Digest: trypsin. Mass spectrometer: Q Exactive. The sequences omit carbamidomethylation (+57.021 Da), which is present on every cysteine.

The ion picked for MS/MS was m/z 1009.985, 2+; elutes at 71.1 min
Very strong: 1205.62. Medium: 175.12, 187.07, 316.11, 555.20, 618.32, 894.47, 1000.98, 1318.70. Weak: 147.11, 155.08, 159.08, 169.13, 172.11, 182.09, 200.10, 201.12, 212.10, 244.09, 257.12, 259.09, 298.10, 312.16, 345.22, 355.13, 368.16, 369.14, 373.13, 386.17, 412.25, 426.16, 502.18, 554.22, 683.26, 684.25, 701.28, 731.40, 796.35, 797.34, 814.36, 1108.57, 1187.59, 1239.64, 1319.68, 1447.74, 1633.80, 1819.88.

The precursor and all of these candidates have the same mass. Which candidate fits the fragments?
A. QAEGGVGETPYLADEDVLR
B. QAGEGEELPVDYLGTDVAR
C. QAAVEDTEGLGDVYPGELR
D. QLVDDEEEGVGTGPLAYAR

It's B: QAGEGEELPVDYLGTDVAR. Number of matched b and y ions: 5 for A, 16 for B, 3 for C and 2 for D.

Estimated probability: 99%
What each peak is:
y1 175.12
y3 345.22
y6 618.32
y7 731.40
y8 894.47
y10 1108.57
y11 1205.62
y12 1318.70
y13 1447.74
y15 1633.80
y17 1819.88
b2 200.10
b3 257.12
b4 386.17
b7 701.28
b8 814.36
b2-H2O 182.09
b4-H2O 368.16
b4-NH3 369.14
b5-NH3 426.16
b6-H2O 554.22
b6-NH3 555.20
b7-H2O 683.26
b7-NH3 684.25
b8-H2O 796.35
b8-NH3 797.34
a2 172.11
precursor-H2O²⁺ 1000.98
int. GT 159.08
int. GE 187.07
int. GEG 244.09
int. EE 259.09
int. EGE-H2O 298.10
int. PVD 312.16
int. EGE 316.11
int. GEGE 373.13